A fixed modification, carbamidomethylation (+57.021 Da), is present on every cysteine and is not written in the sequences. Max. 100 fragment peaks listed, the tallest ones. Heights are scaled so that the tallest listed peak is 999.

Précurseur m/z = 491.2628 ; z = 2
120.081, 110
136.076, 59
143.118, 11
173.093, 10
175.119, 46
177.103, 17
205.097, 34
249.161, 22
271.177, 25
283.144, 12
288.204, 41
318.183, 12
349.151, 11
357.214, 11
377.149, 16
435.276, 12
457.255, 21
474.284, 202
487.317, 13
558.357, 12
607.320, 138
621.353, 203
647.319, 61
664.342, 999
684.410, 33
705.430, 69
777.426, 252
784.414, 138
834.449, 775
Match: FGIGDGFLR
Confidence in the match: high
Modified residues: none
Molecular formula: C46H68N12O12
Precursor mass error: +3.1 ppm
Explained intensity: 81%
Backbone bonds with an ion: 7 of 8
Protein match: Glycylpeptide N-tetradecanoyltransferase (BN1205_039310, A0A125YVL3)
Protein positions: 434-442
Measured neutral mass: 980.511 Da
Residues the ladder does not order: D5-G6
Identified fragments: 120.081 (Imm-F), 175.119 (y1), 177.103 (a2), 205.097 (b2), 271.177 (y2-NH3), 288.204 (y2), 318.183 (b3), 377.149 (internal-GDGF), 435.276 (y3), 474.284 (y4-H2O), 607.320 (y5), 647.319 (y6-NH3), 664.342 (y6), 777.426 (y7), 834.449 (y8)

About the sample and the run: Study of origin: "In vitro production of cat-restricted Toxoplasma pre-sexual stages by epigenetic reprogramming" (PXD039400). Species in the dataset: Homo sapiens and Toxoplasma gondii RH. The sample: strain: RH AP2XII-1 mAID / AP2XI-2 mAID; material: infected human foreskin fibroblast cells; genotype: AP2XII-1 and AP2XI-2 conditional double knockdown (auxin-inducible degron); treatment: indole-3-acetic acid (AP2 depletion); time: 48 h; medium: DMEM with 10% fetal bovine serum. The digestion used trypsin. Spectra were acquired on Q Exactive HF.